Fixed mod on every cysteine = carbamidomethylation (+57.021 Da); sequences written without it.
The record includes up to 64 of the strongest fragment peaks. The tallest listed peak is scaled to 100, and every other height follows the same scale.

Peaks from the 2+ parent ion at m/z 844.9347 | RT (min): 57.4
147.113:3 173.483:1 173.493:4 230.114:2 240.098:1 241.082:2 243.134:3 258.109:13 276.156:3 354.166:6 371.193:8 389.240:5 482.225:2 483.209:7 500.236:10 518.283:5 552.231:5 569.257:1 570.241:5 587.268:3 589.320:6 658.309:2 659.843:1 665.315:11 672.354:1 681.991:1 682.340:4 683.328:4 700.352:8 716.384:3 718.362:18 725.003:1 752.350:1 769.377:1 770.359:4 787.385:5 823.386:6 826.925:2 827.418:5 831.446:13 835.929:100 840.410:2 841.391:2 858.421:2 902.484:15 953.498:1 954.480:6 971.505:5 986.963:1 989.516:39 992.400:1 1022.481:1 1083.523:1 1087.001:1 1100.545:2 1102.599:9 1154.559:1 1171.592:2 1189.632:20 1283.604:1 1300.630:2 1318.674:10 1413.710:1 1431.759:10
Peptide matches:
- QELESLSAIEAELEK (prob. 99%)
Theoretical neutral mass: 1687.8516 Da | Error: +1.9 ppm | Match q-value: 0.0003 | From protein: Chromogranin-A (CHGA, P10645) | Taxon: Homo sapiens | Termini: one end was not made by the enzyme
Peak labels: y1 (147.113), y2 (276.156), y3 (389.240), y4 (518.283), y5 (589.320), y6 (718.362), y7 (831.446), y8 (902.484), y9 (989.516), y10 (1102.599), y11 (1189.632), y12 (1318.674), y12^2+ (659.843), y13 (1431.759), y13^2+ (716.384), b2 (258.109), b3 (371.193), b4 (500.236), b5 (587.268), b6 (700.352), b7 (787.385), b8 (858.421), b9 (971.505), b10 (1100.545), b11 (1171.592), b12 (1300.630), b13 (1413.710), b2-18 (240.098), b2-17 (241.082), b3-17 (354.166), b4-18 (482.225), b4-17 (483.209), b5-18 (569.257), b5-17 (570.241), b6-18 (682.340), b6-17 (683.328), b7-18 (769.377), b7-17 (770.359), b8-18 (840.410), b8-17 (841.391), b9-18 (953.498), b9-17 (954.480), b10-17 (1083.523), b11-17 (1154.559), b12-17 (1283.604), a2 (230.114), a6 (672.354), prec-18^2+ (835.929), EL internal (243.134)

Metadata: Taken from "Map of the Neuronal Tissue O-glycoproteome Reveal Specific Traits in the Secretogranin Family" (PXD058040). Derived from Homo sapiens. Sample details: strain: SH-SY5Y; material: conditioned culture medium (secretome); genotype: wild type; medium: serum-free RPMI. Proteolysis: trypsin. Acquisition details: instrument Orbitrap Fusion, fragmentation HCD.